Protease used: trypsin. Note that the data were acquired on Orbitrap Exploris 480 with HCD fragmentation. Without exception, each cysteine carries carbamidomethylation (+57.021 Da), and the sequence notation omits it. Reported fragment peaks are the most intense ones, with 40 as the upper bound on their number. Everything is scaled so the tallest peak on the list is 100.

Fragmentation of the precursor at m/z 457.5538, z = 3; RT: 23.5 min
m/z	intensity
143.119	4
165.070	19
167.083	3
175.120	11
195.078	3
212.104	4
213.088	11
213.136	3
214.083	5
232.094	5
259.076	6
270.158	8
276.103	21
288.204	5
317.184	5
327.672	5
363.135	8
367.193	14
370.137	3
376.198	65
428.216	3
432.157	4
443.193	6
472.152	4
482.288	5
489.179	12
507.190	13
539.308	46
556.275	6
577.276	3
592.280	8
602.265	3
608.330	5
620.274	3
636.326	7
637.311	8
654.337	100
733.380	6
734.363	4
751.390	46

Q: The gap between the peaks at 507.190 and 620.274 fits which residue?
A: A difference of 113.084 is observed; it matches leucine or isoleucine (L/I), residue mass 113.084.

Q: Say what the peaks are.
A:
- y1, 175.120
- b2-64, 212.104
- PN(+0.98) internal, 213.088
- y3^2+, 213.136
- SSG-18 internal, 214.083
- SSG internal, 232.094
- b2-17, 259.076
- y5^2+, 270.158
- b2, 276.103
- y2, 288.204
- y6^2+, 327.672
- b3, 363.135
- y7^2+, 376.198
- b4-18, 432.157
- b5-64, 443.193
- y4, 482.288
- b5-18, 489.179
- b5, 507.190
- y5, 539.308
- b6-64, 556.275
- PN(+0.98)GGHI internal, 577.276
- a6, 592.280
- b6-18, 602.265
- b6, 620.274
- y6-17, 637.311
- y6, 654.337
- y7-17, 734.363
- y7, 751.390

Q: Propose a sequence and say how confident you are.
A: M(+15.99)QSSGIPN(+0.98)GGHIR [0.99]

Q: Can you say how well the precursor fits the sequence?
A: The error is -0.9 ppm, given a calculated m/z of 457.5542.

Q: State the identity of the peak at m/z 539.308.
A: The peak at m/z 539.308 comes from y5, that is, the last 5 residues (GGHIR), charge 1+.

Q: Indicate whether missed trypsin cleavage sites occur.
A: Count: 0.